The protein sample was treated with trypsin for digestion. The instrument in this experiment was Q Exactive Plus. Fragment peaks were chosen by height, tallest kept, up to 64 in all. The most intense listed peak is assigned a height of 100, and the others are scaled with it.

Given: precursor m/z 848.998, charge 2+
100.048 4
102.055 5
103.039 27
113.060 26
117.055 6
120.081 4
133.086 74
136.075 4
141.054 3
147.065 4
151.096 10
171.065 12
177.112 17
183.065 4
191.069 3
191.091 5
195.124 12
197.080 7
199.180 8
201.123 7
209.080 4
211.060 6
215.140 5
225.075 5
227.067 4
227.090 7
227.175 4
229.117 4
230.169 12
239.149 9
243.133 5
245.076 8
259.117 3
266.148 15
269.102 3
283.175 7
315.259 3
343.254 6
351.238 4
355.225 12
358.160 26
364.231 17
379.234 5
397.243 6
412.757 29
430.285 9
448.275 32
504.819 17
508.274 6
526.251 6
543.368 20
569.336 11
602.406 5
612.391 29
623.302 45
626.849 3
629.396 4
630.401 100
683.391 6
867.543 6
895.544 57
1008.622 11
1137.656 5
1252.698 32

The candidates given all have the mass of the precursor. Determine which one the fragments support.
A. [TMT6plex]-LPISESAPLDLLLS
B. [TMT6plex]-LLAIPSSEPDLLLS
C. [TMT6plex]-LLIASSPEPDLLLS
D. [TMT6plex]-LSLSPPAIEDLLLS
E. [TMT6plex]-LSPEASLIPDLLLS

[TMT6plex]-LSLSPPAIEDLLLS, listed as D.

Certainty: 99%
Annotation:
m/z 343.254: b1
m/z 430.285: b2
m/z 543.368: b3
m/z 630.401: b4
m/z 895.544: b7
m/z 1008.622: b8
m/z 1137.656: b9
m/z 1252.698: b10
m/z 201.123: y2-H2O
m/z 612.391: b4-H2O
m/z 315.259: a1
m/z 602.406: a4
m/z 867.543: a7
m/z 266.148: internal-PPA
m/z 358.160: internal-IED
m/z 379.234: internal-PPAI
m/z 508.274: internal-PPAIE
m/z 526.251: internal-PAIED
m/z 623.302: internal-PPAIED
m/z 102.055: immonium E
m/z 230.169: intact tag